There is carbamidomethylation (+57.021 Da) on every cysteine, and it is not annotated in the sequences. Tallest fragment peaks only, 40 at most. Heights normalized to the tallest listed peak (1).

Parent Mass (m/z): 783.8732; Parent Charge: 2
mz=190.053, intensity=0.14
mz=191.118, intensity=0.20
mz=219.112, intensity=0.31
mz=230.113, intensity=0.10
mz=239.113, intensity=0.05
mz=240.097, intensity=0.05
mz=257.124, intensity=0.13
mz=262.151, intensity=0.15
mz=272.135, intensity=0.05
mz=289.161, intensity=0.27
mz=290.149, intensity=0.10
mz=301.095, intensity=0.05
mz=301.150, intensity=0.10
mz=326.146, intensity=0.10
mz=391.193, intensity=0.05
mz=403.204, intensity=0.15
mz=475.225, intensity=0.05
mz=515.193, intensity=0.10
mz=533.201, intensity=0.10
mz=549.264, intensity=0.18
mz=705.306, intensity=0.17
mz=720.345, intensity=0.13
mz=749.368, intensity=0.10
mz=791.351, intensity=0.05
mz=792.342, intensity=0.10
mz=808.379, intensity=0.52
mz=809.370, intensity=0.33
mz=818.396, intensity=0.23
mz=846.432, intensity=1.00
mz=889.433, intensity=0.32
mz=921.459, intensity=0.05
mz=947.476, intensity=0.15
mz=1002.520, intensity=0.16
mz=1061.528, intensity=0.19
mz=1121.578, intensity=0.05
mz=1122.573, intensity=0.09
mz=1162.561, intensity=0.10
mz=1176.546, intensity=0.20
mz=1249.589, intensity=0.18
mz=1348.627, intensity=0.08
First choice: FAATDNTPSLSAESR
Confidence in the match: 99%
Alternative assignments: none in contention
Elemental formula: C65H103N19O26; Backbone bonds with an ion: 10 of 14; Order taken from the database: F1-A2, S9-L10, S11-A12, S14-R15
Fragment ions: [(191.118, "a(2)+"), (219.112, "b(2)+"), (262.151, "y(2)+"), (272.135, "b(3)-H2O+"), (290.149, "b(3)+"), (391.193, "b(4)+"), (549.264, "y(5)+"), (749.368, "y(7)+"), (846.432, "y(8)+"), (947.476, "y(9)+"), (1061.528, "y(10)+"), (1176.546, "b(12)+"), (1348.627, "y(13)+")]
Probable second peptide in the scan: ASCSCLALTEADNR (2+, m/z 784.34): y(2)+ 289.161, y(4)+ 475.225, y(7)+ 818.396, y(8)+ 889.433, y(9)+ 1002.520, y(11)+ 1249.589

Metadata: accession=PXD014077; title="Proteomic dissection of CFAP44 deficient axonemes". Source species: Leishmania mexicana MHOM/GT/2001/U1103. Experimental condition: strain: MHOM/GT/2001/U1103 Cas9 T7; material: flagellar skeletons (axonemes) of promastigotes; genotype: parental (Cas9 T7); extract: detergent- and salt-insoluble flagellar skeleton fraction. Enzyme: trypsin. Spectra were recorded on Q Exactive using HCD fragmentation.